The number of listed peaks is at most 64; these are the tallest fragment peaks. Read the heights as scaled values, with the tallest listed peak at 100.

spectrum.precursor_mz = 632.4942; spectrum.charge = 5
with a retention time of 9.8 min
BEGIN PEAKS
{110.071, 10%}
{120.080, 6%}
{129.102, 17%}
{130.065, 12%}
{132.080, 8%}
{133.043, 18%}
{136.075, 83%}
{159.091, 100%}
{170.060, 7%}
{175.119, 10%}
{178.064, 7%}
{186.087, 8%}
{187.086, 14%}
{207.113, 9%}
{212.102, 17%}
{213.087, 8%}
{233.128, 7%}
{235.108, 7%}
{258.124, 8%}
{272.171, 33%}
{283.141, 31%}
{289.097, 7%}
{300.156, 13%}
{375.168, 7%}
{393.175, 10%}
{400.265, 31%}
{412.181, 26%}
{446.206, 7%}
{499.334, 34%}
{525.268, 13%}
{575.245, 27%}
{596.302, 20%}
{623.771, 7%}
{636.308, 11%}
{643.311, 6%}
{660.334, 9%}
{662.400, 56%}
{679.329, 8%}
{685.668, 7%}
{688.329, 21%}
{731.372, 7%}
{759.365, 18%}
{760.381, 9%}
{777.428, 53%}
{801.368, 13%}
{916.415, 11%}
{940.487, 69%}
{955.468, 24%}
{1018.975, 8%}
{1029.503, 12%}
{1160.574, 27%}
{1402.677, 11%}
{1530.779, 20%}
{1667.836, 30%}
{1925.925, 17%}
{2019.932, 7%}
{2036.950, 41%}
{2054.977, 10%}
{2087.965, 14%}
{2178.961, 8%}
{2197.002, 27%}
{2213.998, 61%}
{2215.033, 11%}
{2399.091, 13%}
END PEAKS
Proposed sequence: YPNAELAWC[Carbamidomethyl]QEEHKNQGYYDYVKPR [firm]
Mods: carbamidomethylation on C9
Elemental formula: C142H200N38O43S
Calculated monoisotopic mass: 3157.4352 Da
Precursor error: -0.2 ppm
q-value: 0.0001
Stretches of unproven order: Y1-N3, C9-Q10, N15-Q16, G17-Y18
Fragment matches:
y1	175.119
y2	272.171
y3	400.265
y4	499.334
y5	662.400
y6	777.428
y7	940.487
y9	1160.574
y11	1402.677
y12	1530.779
y13	1667.836
y15	1925.925
y17	2213.998
b3	375.168
b4	446.206
b5	575.245
b6	688.329
b7	759.365
y10-NH3++	636.308
y16-NH3	2036.950
y16-NH3++	1018.975
y17-NH3	2197.002
a2	233.128
a6	660.334
a7	731.372
int. NA	186.087
int. PN	212.102
int. AW	258.124
int. PNA	283.141
int. C[Carbamidomethyl]Q	289.097
int. PNAE	412.181
int. PNAEL	525.268
int. PNAELA	596.302
imm(H)	110.071
imm(C(cam))	133.043
imm(Y)	136.075
imm(W)	159.091

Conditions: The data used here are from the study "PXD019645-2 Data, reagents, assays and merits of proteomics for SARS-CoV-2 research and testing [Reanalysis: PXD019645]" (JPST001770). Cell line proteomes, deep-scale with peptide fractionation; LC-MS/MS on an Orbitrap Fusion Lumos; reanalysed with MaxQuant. The peptides come from proteins digested with trypsin. The measurements were made on Orbitrap Fusion Lumos.